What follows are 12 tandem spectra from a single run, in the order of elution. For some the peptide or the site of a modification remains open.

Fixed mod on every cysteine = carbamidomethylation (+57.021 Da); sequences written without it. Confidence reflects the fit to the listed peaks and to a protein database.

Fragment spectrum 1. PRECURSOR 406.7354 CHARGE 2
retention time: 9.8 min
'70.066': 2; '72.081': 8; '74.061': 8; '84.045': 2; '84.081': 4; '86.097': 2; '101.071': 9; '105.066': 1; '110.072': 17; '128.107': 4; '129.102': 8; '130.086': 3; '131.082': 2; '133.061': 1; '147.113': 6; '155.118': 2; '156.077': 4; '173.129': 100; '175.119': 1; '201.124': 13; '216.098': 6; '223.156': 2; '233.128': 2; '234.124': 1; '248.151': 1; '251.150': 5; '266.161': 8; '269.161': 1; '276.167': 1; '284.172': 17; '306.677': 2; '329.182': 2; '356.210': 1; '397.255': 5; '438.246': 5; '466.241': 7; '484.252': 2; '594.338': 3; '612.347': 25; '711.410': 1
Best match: TVSQLHK
ID confidence: very likely, 85%
Molecular formula: C35H61N11O11
Explained intensity: 89%
Annotation: 72.081 = V immonium, 74.061 = a1+, 84.045 = Q-NH3 immonium, 84.081 = K-NH3 immonium, 86.097 = L/I immonium, 101.071 = Q immonium, 110.072 = H immonium, 129.102 = y1-H2O+, 130.086 = y1-NH3+, 147.113 = y1+, 173.129 = a2+, 201.124 = b2+, 216.098 = internal SQ, 223.156 = internal LH-CO, 251.150 = internal LH, 266.161 = y2-H2O+, 284.172 = y2+, 306.677 = y5++, 329.182 = internal SQL, 356.210 = y6++, 397.255 = y3+, 466.241 = internal SQLH, 594.338 = y5-H2O+, 612.347 = y5+, 711.410 = y6+

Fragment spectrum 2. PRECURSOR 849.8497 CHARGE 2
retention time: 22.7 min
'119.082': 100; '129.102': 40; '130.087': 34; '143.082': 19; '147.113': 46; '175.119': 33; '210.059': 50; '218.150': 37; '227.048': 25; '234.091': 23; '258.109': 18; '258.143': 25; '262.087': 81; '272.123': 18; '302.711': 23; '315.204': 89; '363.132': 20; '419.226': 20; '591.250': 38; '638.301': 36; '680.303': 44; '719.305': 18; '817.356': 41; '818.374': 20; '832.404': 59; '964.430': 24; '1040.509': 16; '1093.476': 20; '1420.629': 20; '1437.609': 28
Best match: TCTDQEFHCTSNAK
ID confidence: near certain, 99%
Molecular formula: C67H103N21O27S2
Explained intensity: 46%
Taxon: Caenorhabditis elegans
Annotation: 129.102 = y1-H2O+, 130.087 = y1-NH3+, 147.113 = y1+, 218.150 = y2+, 234.091 = a2+, 258.109 = internal QE, 262.087 = b2+, 363.132 = b3+, 419.226 = y4+, 680.303 = y6+, 719.305 = y12++, 817.356 = y7+, 964.430 = y8+, 1093.476 = y9+, 1437.609 = y12+

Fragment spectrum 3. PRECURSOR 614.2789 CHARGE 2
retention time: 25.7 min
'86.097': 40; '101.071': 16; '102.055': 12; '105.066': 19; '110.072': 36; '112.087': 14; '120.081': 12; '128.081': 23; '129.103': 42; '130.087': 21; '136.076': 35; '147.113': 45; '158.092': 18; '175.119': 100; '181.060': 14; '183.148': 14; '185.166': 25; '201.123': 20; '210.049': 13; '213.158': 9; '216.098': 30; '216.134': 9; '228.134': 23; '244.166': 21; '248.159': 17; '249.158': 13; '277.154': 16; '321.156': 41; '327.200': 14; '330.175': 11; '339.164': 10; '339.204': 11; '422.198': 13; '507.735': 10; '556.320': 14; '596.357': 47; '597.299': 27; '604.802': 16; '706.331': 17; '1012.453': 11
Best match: SQTQDASFDTK
ID confidence: toss-up, 55%
Annotation: 101.071 = Q immonium, 120.081 = F immonium, 129.103 = y1-H2O+, 130.087 = y1-NH3+, 147.113 = y1+, 216.098 = b2+, 248.159 = y2+, 597.299 = y5+, 1012.453 = y9+

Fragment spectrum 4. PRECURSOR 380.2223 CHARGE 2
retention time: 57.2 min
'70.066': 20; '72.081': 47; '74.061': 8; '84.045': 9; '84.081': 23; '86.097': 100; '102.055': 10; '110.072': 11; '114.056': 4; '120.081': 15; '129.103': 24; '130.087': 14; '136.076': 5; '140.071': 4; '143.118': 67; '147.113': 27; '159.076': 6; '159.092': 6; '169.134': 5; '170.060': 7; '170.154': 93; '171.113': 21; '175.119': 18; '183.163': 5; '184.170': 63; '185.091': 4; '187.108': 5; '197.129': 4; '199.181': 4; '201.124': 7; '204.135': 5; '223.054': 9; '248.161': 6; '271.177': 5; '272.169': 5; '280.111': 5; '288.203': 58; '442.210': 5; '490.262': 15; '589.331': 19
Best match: GLVSDLR
ID confidence: toss-up, 60%
Annotation: 72.081 = V immonium, 86.097 = L/I immonium, 143.118 = a2+, 171.113 = b2+, 175.119 = y1+, 187.108 = internal VS, 271.177 = y2-NH3+, 288.203 = y2+, 490.262 = y4+, 589.331 = y5+

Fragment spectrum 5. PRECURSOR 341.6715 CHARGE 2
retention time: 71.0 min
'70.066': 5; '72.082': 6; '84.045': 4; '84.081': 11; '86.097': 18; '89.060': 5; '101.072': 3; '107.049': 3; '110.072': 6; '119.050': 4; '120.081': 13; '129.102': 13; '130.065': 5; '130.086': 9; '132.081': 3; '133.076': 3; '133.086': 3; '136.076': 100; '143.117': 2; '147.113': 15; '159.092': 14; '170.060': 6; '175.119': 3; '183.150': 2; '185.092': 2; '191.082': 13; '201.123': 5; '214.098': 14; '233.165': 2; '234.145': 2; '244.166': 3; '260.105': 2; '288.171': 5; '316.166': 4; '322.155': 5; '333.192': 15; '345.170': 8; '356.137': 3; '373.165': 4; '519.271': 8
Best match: not identified

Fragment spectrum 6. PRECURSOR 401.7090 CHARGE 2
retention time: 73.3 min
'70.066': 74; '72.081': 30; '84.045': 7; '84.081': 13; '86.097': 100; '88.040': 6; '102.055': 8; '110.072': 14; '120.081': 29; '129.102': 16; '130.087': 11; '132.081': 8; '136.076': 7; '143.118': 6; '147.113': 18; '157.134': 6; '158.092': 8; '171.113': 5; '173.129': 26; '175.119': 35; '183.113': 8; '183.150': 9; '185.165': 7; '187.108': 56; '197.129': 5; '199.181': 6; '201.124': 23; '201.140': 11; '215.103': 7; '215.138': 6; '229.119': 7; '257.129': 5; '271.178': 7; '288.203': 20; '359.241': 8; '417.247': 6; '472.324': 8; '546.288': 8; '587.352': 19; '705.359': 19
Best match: unknown

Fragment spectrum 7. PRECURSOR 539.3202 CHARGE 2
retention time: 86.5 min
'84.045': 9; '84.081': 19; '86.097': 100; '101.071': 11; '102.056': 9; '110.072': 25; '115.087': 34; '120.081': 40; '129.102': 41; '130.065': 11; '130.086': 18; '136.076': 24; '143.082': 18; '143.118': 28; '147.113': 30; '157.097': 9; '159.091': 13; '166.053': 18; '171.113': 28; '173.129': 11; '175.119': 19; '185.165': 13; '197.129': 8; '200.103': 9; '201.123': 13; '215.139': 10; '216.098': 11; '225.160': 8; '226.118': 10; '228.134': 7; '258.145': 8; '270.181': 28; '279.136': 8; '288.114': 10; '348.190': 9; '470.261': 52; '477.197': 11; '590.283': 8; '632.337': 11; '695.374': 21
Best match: GIVIPQPPEK
ID confidence: likely, 80%
Annotation: 84.045 = E-H2O immonium, 84.081 = K-NH3 immonium, 86.097 = L/I immonium, 101.071 = Q immonium, 102.056 = E immonium, 129.102 = y1-H2O+, 130.086 = y1-NH3+, 143.118 = a2+, 147.113 = y1+, 171.113 = b2+, 226.118 = internal PQ, 258.145 = y2-H2O+, 270.181 = b3+, 348.190 = y6++, 470.261 = y4+, 695.374 = y6+

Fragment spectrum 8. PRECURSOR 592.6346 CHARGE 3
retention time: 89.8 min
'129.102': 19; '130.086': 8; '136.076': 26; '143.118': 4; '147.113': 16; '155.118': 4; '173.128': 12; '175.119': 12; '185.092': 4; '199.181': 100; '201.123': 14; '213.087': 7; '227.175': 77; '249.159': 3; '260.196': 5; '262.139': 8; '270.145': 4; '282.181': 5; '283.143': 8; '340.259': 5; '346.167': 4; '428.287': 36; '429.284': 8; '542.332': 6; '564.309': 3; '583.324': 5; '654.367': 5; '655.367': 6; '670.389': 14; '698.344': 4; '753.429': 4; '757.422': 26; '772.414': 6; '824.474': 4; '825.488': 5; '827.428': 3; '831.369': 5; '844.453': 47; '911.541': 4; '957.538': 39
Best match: unidentified
Part of the spectrum fits: LLLSSGANPALK, charge 2, m/z 592.36; its peaks: 147.113 = y1+, 227.175 = b2+, 260.196 = y2+, 340.259 = b3+, 428.287 = y4+, 542.332 = y5+, 670.389 = y7+, 757.422 = y8+, 844.453 = y9+, 957.538 = y10+

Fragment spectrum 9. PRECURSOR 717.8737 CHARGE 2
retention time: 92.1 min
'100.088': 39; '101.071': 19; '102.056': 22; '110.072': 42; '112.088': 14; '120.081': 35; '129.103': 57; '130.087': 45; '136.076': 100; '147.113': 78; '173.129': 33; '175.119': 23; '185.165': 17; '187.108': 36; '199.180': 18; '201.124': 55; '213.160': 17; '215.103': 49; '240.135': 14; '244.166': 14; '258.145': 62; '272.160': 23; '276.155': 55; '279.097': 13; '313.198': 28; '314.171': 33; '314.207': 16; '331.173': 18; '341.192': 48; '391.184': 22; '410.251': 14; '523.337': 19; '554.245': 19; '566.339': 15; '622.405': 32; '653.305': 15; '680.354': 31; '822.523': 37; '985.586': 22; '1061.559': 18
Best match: unassigned

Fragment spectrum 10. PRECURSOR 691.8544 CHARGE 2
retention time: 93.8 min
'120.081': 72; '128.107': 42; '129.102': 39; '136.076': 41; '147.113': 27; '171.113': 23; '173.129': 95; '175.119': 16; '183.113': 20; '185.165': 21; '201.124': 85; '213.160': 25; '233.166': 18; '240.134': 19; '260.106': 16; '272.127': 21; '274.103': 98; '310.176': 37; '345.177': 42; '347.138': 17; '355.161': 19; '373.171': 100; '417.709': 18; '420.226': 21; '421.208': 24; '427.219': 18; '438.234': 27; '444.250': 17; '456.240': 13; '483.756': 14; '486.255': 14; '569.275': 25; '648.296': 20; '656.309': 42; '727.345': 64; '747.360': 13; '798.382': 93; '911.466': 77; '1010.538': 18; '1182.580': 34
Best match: unidentified

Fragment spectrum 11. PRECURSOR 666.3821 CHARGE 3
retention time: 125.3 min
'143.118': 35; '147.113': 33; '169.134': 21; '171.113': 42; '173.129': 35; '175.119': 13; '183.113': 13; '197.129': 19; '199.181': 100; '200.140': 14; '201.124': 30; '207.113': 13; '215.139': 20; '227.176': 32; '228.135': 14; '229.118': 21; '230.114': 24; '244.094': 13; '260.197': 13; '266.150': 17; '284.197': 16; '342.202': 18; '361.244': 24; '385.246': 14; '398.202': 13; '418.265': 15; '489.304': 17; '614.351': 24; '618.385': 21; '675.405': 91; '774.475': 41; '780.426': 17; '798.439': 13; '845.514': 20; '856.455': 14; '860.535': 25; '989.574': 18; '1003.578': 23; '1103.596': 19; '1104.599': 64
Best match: NLLPVLHFEKVVCSTLK
ID confidence: long shot, 35%
Annotation: 147.113 = y1+, 200.140 = a2+, 228.135 = b2+, 260.197 = y2+, 361.244 = y3+
Probably mixed in: ILDEGSLLAATVK, charge 2, m/z 665.39; its peaks: 227.176 = b2+, 342.202 = b3+, 418.265 = y4+, 489.304 = y5+, 1103.596 = y11+

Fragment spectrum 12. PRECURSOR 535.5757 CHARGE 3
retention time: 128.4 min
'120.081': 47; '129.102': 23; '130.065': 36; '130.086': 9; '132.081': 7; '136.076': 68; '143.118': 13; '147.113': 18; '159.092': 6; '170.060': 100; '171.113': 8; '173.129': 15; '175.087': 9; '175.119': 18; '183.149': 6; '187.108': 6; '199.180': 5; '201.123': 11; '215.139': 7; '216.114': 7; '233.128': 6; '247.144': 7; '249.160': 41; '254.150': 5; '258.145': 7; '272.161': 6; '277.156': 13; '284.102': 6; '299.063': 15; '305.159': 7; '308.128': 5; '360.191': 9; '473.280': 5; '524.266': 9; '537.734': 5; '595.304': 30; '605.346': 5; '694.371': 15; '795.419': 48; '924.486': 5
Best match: unassigned

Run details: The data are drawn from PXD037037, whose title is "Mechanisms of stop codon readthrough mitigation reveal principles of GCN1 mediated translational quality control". Organisms in this study: Caenorhabditis elegans and Homo sapiens. Peptides were produced with trypsin as the protease. Mass spectrometer: Q Exactive HF. Fragmentation method: HCD.